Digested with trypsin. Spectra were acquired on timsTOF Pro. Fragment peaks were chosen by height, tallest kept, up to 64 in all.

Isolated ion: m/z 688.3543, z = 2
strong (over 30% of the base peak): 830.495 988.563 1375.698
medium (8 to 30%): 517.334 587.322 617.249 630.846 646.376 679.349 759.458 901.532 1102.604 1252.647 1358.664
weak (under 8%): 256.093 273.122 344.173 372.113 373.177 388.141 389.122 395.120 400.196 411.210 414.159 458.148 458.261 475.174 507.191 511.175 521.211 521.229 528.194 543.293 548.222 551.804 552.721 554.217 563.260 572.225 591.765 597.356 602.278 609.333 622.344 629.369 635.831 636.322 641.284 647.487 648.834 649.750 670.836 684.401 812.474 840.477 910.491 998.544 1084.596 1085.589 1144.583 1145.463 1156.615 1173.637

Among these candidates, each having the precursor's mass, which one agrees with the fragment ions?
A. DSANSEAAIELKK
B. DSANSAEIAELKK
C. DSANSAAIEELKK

Candidate C.

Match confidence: 99%
Annotation: 517.334 [y4] | 646.376 [y5] | 759.458 [y6] | 830.495 [y7] | 901.532 [y8] | 988.563 [y9] | 1102.604 [y10] | 551.804 [y10^2+] | 1173.637 [y11] | 587.322 [y11^2+] | 630.846 [y12^2+] | 388.141 [b4] | 475.174 [b5] | 617.249 [b7] | 812.474 [y7-18] | 1084.596 [y10-18] | 1085.589 [y10-17] | 543.293 [y10-17^2+] | 1156.615 [y11-17] | 256.093 [b3-18] | 458.148 [b5-17] | 528.194 [b6-18] | 679.349 [precursor-18^2+] | 1375.698 [precursor]